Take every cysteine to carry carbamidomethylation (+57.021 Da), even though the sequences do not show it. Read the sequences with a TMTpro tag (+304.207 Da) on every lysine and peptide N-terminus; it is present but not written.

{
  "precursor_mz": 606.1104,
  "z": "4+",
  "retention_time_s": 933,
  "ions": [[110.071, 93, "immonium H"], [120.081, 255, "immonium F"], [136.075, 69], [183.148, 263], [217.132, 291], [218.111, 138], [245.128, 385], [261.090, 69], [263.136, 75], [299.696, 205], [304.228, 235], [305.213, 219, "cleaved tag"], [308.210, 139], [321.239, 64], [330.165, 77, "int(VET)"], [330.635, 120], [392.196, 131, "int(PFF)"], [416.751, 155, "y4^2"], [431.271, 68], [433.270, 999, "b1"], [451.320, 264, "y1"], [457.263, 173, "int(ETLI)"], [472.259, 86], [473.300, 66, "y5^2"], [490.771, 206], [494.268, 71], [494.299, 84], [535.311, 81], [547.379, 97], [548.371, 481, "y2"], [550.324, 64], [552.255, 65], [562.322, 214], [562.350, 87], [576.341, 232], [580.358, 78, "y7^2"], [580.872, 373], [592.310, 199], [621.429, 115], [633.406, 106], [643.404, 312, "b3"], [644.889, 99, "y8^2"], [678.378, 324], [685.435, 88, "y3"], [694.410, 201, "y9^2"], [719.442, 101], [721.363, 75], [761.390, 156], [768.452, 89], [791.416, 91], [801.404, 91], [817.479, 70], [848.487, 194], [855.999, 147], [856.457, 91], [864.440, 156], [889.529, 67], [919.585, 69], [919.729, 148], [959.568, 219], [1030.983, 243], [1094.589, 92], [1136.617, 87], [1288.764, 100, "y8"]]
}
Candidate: QPIPFFVETLIFHPK 0.99
Molecular formula: C107[13C]14H183N21[15N]4O26
Precursor error: +0.3 ppm
Matched intensity: 36%
Backbone bonds with an ion: 10 of 14
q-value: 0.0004
Protein match: VPS10 domain-containing receptor SorCS2 (SORCS2, Q96PQ0)
Protein positions: 244-258
Organism: Homo sapiens
Precursor neutral mass: 2420.412 Da

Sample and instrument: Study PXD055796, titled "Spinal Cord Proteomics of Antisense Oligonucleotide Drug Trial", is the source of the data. In terms of species, the sample is from Homo sapiens. Experimental condition: run type: fraction series; material: spinal cord tissue; extract: high-pH reversed-phase peptide fraction; fraction: 49. Proteolysis: trypsin. Instrument used: Orbitrap Astral. Fragmentation used: HCD.